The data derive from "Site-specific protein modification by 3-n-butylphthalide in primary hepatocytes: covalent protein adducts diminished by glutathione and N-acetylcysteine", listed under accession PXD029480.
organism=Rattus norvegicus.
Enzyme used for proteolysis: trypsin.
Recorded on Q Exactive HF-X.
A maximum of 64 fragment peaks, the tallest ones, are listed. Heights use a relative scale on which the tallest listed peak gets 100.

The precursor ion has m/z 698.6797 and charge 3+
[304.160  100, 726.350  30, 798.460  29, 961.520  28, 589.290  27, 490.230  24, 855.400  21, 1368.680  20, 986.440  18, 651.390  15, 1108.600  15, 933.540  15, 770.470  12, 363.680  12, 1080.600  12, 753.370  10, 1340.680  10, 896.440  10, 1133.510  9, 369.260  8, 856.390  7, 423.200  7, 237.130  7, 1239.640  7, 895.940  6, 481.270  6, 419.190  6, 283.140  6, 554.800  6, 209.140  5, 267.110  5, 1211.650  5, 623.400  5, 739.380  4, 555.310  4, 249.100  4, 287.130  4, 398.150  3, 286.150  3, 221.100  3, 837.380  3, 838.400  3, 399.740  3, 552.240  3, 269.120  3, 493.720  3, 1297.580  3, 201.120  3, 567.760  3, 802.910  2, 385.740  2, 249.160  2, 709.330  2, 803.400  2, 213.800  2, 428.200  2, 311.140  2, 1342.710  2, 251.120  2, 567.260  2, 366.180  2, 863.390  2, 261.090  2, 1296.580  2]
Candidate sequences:
  VLRPGGAFYFMEHVADER (99%)
Mods: none; Calculated monoisotopic mass: 2093.0153 Da; Mass error: +0.9 ppm; Bond coverage: 11 of 17; Protein match: Methyltransferase like 7A, isoform CRA_a (Mettl7a, A6KCI6); Location: 112-129; Order not shown by the fragments: V1-R3, P4-A7, E17-R18
Ions assigned:
304.160  y2
419.190  y3
490.230  y4
589.290  y5
726.350  y6
363.680  y6(2+)
855.400  y7
428.200  y7(2+)
986.440  y8
493.720  y8(2+)
1133.510  y9
567.260  y9(2+)
1296.580  y10
863.390  y15(2+)
369.260  b3
651.390  b7
798.460  b8
399.740  b8(2+)
961.520  b9
481.270  b9(2+)
1108.600  b10
554.800  b10(2+)
1239.640  b11
1368.680  b12
753.370  b13(2+)
802.910  b14(2+)
895.940  b16(2+)
286.150  y2-18
287.130  y2-17
709.330  y6-17
837.380  y7-18
623.400  a7
770.470  a8
1080.600  a10
1211.650  a11
1340.680  a12
249.100  internal EH-18
261.090  internal ME
267.110  internal EH
283.140  internal PGGA
311.140  internal FY
366.180  internal EHV
398.150  internal MEH
423.200  internal HVAD
567.760  y9(2+) iso1
896.440  b16(2+) iso1
1297.580  y10 iso1